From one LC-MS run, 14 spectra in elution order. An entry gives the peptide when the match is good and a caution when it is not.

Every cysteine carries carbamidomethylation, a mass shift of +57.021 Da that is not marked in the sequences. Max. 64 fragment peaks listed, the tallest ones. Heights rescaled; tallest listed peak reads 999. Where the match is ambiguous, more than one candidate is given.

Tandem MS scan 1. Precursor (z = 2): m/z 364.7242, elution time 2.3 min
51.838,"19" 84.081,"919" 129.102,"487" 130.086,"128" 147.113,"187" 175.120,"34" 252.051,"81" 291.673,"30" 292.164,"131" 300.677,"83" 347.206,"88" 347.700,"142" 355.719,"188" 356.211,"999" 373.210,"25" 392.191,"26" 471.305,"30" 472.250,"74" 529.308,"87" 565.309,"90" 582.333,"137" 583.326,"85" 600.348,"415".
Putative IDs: unidentified

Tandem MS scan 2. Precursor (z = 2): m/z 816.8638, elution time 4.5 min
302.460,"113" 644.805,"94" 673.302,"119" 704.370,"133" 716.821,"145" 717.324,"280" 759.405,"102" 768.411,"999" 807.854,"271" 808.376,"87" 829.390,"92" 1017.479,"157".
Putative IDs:
1) EASGPSSSTSSTQHNR (prob. 90%)
Elemental formula: C62H101N23O29; Order not fixed by the main ion series: E1-A2, P5-S7, S8-T9, S10-R16
Identified fragments: 644.805 [y12++]; 673.302 [y13++]; 716.821 [y14++]; 807.854 [parent-H2O++]; 829.390 [y7]; 1017.479 [y9]

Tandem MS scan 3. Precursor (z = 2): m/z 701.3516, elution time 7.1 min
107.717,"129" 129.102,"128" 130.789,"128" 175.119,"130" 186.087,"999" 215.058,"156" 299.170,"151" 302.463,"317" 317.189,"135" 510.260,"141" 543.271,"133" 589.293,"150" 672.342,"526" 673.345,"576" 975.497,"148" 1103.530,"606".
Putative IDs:
1) GQIEEQKGQQEK (prob. 80%)
Identified fragments: 129.102 [y1-H2O]; 186.087 [b2]; 299.170 [b3]; 543.271 [y9-H2O++]; 589.293 [y5]; 1103.530 [y9]

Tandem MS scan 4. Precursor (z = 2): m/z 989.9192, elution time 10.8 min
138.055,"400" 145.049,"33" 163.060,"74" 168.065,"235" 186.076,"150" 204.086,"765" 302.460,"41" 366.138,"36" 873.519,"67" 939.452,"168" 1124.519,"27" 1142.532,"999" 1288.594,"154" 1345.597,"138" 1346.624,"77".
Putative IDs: no reliable match

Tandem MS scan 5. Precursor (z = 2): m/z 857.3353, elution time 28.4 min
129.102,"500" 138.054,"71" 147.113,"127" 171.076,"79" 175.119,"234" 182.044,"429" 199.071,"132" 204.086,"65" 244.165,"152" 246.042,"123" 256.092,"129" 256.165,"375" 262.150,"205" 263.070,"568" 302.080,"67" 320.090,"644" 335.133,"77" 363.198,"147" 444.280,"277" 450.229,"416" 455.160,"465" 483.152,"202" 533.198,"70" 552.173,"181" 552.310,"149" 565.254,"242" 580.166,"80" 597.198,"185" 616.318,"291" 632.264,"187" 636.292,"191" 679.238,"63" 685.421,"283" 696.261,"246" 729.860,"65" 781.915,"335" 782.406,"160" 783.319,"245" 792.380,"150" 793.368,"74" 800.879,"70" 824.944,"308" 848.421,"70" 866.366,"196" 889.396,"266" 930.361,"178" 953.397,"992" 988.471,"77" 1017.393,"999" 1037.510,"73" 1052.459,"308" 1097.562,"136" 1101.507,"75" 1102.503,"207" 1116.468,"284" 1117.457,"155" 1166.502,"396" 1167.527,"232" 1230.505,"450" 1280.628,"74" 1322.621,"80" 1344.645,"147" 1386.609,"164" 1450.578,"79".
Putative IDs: not identified

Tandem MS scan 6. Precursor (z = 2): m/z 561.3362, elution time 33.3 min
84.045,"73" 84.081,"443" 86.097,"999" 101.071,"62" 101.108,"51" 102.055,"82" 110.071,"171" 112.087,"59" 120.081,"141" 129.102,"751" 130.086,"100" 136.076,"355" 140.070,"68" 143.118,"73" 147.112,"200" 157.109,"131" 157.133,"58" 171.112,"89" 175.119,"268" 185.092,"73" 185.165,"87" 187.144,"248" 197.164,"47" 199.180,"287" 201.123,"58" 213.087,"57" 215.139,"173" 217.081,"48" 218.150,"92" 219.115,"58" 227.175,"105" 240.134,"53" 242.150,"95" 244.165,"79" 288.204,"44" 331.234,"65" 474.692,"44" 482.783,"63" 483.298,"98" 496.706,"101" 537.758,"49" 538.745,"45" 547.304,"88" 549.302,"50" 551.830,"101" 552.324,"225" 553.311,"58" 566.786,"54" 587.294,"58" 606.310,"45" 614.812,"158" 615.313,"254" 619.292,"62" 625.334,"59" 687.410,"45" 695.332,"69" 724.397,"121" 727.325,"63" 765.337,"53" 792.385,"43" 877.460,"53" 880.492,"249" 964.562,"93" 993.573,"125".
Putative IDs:
1) KLGVVVTSYR (prob. 85%)
Elemental formula: C51H88N14O14; Order not fixed by the main ion series: G3-V4, V6-Y9
Identified fragments: 84.081 [imm. K-NH3]; 86.097 [imm. L/I]; 101.108 [a1]; 112.087 [imm. R-NH3]; 136.076 [imm. Y]; 157.109 [y1-H2O]; 175.119 [y1]; 552.324 [parent-H2O++]; 625.334 [y5]; 724.397 [y6]; 880.492 [y8]; 993.573 [y9]

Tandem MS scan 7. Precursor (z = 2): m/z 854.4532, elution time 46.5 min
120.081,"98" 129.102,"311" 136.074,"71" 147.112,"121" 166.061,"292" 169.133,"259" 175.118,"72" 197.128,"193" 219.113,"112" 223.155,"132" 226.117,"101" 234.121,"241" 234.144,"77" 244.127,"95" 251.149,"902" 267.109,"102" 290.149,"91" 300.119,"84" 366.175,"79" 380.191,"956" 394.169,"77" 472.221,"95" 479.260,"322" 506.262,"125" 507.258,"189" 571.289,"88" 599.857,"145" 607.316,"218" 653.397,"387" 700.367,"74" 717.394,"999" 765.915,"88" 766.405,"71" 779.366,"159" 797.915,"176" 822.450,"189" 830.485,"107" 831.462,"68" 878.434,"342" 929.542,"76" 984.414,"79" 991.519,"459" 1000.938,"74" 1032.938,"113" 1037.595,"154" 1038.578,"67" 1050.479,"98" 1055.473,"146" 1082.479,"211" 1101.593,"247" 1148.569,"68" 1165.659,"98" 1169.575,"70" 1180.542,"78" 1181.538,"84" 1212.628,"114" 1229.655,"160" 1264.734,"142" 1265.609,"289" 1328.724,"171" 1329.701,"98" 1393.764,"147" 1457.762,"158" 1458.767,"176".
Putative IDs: no reliable match

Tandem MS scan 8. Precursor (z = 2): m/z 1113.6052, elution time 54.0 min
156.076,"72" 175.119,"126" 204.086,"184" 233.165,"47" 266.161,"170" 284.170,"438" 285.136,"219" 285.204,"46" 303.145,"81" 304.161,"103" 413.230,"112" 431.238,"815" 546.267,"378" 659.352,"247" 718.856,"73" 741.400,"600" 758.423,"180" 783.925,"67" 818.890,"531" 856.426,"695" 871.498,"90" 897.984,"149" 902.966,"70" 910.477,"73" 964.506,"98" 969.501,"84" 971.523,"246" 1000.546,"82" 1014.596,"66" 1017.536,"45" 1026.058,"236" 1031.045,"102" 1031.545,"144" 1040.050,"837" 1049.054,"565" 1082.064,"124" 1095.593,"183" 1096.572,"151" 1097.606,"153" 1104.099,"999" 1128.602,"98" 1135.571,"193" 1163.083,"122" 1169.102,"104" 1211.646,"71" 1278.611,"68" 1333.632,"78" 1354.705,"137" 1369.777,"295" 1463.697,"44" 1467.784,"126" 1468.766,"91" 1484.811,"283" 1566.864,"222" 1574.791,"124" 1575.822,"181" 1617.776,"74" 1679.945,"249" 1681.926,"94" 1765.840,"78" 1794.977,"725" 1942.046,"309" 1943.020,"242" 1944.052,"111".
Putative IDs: unidentified

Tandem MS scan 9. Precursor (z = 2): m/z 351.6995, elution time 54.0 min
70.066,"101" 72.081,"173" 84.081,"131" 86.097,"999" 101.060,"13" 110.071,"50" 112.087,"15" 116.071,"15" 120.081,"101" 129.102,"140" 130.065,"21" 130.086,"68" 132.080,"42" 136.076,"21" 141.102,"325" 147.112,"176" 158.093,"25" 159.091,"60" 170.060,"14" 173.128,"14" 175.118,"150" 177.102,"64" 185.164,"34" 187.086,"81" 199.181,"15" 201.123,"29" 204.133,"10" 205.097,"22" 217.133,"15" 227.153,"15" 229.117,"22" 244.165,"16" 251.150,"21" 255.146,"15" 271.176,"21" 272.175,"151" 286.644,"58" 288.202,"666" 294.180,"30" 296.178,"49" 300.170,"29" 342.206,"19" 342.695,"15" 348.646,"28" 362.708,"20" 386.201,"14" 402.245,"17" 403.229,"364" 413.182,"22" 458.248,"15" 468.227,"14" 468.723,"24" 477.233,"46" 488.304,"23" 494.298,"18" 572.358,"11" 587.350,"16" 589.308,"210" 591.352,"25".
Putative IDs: unknown

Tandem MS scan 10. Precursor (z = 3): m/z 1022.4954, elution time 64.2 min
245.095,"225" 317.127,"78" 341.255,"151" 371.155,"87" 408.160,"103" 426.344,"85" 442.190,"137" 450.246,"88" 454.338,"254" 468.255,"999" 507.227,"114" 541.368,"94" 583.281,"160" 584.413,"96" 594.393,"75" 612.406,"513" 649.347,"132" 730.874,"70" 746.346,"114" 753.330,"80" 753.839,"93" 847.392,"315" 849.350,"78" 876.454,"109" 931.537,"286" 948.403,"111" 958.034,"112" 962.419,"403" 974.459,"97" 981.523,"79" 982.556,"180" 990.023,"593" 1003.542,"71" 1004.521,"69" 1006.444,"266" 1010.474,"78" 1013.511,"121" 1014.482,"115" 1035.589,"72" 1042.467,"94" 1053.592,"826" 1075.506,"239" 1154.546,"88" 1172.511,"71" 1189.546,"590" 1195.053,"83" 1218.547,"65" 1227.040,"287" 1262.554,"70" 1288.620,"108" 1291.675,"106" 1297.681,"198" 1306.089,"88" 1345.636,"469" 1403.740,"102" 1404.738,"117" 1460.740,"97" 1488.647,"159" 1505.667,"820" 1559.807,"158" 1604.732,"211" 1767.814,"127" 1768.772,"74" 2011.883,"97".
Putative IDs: no confident match
Part of the spectrum fits: KVIISAPSADAPM(+15.99)YVCGVNLDTYDPSHK (3+), giving 341.255 [b3]; 454.338 [b4]; 468.255 [y4]; 541.368 [b5]; 583.281 [y5]; 612.406 [b6]; 746.346 [y6]; 847.392 [y7]; 962.419 [y8]; 982.556 [b10]; 1053.592 [b11]; 1075.506 [y9]; 1189.546 [y10]; 1288.620 [y11]; 1297.681 [b13]; 1345.636 [y12]; 1460.740 [b14]; 1505.667 [y13]; 1559.807 [b15]; 1604.732 [y14]; 2011.883 [y17]

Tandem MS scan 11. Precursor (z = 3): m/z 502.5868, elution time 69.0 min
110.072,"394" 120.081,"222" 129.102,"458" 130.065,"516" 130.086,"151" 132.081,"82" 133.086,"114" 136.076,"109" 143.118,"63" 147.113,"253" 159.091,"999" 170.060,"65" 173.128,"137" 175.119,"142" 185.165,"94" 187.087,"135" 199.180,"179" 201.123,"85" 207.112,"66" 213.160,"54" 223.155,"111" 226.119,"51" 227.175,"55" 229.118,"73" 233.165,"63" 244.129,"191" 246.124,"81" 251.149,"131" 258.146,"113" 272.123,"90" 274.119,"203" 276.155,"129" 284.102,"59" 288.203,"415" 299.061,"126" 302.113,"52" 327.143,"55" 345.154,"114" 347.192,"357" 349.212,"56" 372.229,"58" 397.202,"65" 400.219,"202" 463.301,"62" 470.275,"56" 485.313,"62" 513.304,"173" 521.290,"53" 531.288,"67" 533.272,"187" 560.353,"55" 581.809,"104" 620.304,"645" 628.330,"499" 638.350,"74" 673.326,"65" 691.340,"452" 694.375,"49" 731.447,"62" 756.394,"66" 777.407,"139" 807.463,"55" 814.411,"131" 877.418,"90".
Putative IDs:
1) KDGVIDWASWAEK isolated at M+1 (prob. 90%)
Elemental formula: C69H101N17O21; Order not fixed by the main ion series: K1-D2, G3-V4
Identified fragments: 129.102 [y1-H2O]; 130.086 [y1-NH3]; 147.113 [y1]; 159.091 [imm. W]; 185.165 [VI-CO internal]; 201.123 [ID-CO internal]; 213.160 [VI internal]; 226.119 [b2-H2O]; 229.118 [ID internal]; 244.129 [b2]; 246.124 [SW-CO internal]; 258.146 [y2-H2O]; 272.123 [DGV internal]; 274.119 [SW internal]; 276.155 [y2]; 302.113 [DW internal]; 327.143 [WAS-H2O internal]; 345.154 [WAS internal]; 347.192 [y3]; 400.219 [b4]; 513.304 [b5]; 533.272 [y4]; 620.304 [y5]; 628.330 [b6]; 673.326 [y6-H2O]; 691.340 [y6]; 814.411 [b7]; 877.418 [y7]

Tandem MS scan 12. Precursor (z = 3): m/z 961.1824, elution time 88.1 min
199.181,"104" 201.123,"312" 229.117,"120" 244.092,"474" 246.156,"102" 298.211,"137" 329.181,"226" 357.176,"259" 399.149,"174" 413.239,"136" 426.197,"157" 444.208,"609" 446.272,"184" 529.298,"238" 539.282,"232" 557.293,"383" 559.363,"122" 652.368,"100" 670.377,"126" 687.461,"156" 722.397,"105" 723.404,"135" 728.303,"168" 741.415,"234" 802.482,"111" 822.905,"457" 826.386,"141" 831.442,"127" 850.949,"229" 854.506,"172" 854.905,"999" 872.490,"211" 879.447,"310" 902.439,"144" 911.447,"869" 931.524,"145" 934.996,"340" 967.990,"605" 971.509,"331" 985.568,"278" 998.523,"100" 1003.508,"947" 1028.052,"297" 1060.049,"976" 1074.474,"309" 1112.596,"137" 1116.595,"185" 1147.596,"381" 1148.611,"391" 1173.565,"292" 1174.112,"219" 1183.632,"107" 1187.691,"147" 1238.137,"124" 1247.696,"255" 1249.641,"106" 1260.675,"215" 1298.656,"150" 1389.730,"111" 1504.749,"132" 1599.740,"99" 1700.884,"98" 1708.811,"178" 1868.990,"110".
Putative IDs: not identified

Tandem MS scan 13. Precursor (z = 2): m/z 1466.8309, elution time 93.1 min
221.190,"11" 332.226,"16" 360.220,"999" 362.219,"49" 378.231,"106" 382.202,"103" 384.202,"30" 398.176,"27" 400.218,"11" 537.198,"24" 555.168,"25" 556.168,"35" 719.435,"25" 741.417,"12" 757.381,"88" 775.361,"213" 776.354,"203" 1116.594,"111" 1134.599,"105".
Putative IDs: not identified

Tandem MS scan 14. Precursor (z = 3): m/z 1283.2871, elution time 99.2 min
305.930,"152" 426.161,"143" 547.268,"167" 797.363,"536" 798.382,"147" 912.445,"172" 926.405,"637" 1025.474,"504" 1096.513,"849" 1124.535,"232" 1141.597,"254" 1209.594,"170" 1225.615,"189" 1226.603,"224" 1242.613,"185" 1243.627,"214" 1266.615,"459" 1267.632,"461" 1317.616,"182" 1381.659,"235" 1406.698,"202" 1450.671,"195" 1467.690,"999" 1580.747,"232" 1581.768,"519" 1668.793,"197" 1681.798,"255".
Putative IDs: no confident match

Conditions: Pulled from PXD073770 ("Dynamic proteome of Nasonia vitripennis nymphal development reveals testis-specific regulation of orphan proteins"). The sample was taken from Nasonia vitripennis. The enzyme used for digestion was trypsin. MS/MS acquired on Q Exactive HF.